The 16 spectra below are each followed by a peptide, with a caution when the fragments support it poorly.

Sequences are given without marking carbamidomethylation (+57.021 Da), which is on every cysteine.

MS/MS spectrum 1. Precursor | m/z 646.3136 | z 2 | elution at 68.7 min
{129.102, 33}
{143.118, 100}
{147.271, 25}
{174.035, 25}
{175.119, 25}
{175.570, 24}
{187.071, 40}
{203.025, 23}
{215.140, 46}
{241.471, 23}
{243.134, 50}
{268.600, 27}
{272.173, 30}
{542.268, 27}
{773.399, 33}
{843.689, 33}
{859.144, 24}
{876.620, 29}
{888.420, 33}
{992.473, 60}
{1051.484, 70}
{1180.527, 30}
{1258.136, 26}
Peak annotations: none
Proposed peptides: no confident match

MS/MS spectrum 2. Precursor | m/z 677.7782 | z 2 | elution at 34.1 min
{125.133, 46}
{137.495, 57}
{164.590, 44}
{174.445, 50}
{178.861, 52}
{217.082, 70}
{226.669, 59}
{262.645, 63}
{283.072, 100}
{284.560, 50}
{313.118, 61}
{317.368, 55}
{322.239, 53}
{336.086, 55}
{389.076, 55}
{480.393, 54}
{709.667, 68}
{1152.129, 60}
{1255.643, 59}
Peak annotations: 217.082 [b2+]
Proposed peptides:
1) TDAEATDTEATET (0.30)

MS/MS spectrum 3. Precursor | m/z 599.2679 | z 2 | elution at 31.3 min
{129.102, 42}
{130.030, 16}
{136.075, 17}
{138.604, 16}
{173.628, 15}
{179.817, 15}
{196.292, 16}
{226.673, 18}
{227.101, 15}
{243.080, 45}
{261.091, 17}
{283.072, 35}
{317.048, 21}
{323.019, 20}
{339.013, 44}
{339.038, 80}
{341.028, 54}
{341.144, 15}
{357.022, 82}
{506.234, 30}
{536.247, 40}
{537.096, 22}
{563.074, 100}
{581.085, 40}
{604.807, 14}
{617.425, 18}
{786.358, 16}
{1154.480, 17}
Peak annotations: none
Proposed peptides: not identified

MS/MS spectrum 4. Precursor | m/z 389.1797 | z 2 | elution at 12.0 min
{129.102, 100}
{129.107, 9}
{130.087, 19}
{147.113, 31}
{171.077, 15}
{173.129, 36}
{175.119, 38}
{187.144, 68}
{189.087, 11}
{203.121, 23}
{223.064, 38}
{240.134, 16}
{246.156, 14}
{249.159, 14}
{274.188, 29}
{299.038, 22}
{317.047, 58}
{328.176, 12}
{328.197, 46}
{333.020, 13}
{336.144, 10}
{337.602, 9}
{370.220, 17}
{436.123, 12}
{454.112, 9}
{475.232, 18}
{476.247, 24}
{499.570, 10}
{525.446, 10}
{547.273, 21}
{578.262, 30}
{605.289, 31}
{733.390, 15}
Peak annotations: none
Proposed peptides: unknown

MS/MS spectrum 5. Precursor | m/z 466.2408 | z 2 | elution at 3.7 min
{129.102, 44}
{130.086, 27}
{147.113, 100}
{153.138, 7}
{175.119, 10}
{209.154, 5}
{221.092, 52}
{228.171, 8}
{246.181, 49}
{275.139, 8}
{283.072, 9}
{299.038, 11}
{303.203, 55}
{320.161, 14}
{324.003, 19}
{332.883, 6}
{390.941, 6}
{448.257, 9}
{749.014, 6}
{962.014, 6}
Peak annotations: none
Proposed peptides: unknown

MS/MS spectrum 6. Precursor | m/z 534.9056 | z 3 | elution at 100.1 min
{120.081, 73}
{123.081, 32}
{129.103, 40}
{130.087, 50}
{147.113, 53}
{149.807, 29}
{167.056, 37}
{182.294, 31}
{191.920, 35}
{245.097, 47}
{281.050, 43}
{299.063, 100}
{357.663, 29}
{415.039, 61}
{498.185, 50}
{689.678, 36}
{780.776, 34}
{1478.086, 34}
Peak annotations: none
Proposed peptides: unassigned

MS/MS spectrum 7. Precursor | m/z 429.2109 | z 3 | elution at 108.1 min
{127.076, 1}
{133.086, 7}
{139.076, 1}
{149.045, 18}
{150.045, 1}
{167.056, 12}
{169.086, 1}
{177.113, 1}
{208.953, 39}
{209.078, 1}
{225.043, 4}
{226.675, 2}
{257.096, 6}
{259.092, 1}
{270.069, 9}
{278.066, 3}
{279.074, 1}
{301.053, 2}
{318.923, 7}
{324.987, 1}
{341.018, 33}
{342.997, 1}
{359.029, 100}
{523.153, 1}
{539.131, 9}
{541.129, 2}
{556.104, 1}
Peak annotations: none
Proposed peptides: unidentified

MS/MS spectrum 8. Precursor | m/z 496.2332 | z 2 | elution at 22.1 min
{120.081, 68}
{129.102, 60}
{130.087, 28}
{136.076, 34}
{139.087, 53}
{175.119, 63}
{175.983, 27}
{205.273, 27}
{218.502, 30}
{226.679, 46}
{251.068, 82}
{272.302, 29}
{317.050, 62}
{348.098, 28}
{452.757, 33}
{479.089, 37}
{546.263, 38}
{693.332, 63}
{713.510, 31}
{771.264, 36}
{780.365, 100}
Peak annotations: none
Proposed peptides: no confident match

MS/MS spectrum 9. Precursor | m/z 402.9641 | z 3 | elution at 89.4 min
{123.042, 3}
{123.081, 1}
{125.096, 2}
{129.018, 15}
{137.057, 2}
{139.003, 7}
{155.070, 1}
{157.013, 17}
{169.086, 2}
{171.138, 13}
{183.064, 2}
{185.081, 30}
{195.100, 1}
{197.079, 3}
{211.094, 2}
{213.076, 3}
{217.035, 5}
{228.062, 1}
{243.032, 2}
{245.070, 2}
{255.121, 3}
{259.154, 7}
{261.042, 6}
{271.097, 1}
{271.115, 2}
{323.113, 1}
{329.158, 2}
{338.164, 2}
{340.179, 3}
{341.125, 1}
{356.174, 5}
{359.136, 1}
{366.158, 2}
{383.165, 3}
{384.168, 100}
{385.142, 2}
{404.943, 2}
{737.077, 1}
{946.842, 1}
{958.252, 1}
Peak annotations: none
Proposed peptides: unassigned

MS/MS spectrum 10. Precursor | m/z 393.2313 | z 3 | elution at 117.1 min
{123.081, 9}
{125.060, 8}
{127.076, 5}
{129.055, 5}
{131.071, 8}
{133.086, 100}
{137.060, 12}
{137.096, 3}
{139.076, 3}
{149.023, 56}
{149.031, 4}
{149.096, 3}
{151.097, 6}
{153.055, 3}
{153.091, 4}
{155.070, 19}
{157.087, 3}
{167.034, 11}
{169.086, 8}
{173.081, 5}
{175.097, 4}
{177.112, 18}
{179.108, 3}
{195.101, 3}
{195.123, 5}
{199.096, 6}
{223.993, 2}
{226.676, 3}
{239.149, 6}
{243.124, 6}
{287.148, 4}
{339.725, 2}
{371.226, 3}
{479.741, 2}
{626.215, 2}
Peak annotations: none
Proposed peptides: unidentified

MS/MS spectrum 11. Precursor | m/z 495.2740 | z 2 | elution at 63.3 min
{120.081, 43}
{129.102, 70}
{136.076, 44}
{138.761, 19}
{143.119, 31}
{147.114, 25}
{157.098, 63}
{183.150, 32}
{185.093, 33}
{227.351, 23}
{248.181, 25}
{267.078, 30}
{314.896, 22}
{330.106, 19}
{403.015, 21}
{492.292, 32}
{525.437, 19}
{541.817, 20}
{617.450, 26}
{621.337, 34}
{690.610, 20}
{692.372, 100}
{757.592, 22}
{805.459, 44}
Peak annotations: 492.292 [y4+] | 621.337 [y5+] | 692.372 [y6+] | 805.459 [y7+] | 185.093 [b2+] | 157.098 [a2+] | 120.081 [immonium F]
Proposed peptides:
1) SPIAEAVFR (0.90)
Matched intensity: 43%

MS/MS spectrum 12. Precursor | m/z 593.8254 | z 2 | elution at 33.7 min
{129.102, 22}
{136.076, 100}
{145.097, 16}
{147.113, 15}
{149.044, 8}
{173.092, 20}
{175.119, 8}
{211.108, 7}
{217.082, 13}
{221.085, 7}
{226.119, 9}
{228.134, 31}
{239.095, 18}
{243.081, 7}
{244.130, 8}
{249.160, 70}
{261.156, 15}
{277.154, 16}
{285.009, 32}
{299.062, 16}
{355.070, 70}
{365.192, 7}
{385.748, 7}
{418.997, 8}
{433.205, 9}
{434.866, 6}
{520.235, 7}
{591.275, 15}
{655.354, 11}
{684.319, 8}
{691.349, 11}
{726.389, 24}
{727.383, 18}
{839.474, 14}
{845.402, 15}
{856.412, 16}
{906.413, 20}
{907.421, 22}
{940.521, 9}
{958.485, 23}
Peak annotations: none
Proposed peptides: none found

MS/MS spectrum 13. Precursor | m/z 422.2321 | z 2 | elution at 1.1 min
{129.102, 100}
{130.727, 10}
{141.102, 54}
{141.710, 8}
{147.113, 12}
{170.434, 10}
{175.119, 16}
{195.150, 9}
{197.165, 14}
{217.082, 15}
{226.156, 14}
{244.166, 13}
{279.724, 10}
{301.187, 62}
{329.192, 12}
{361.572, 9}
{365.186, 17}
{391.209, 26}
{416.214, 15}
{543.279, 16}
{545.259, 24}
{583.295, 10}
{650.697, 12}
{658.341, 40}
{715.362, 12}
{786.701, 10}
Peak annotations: none
Proposed peptides: no confident match

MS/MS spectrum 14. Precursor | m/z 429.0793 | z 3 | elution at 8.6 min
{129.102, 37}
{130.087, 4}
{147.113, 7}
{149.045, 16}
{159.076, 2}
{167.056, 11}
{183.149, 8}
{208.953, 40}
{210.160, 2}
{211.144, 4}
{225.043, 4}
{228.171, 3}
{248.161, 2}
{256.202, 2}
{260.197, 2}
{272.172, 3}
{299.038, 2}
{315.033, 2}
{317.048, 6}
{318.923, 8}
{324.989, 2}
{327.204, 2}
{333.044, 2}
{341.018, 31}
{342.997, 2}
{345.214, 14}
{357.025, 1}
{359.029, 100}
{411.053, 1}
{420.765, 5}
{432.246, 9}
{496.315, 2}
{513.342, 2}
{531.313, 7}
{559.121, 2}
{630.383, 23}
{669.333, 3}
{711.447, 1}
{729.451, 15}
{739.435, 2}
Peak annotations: none
Proposed peptides: unknown

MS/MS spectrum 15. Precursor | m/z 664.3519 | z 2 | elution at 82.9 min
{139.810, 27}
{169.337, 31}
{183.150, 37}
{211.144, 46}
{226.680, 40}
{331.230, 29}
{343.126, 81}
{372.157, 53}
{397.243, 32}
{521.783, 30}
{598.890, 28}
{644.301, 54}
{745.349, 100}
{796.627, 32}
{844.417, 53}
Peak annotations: none
Proposed peptides: not identified

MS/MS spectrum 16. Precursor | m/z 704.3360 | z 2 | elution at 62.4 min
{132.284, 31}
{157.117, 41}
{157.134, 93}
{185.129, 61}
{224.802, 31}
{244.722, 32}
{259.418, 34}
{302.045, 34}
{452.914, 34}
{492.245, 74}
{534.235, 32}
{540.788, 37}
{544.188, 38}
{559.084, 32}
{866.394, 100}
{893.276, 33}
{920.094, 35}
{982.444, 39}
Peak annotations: 866.394 [y7+] | 185.129 [b2+] | 157.134 [a2+]
Proposed peptides:
1) ALELDPDNETYK (0.55)

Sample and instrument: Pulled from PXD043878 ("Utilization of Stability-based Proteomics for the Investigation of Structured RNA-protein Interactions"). The sample originates from Homo sapiens. The sample: strain: LNCaP; material: nuclear lysate. Protein digestion was performed with trypsin. Data were collected with HCD fragmentation on Orbitrap Exploris 480.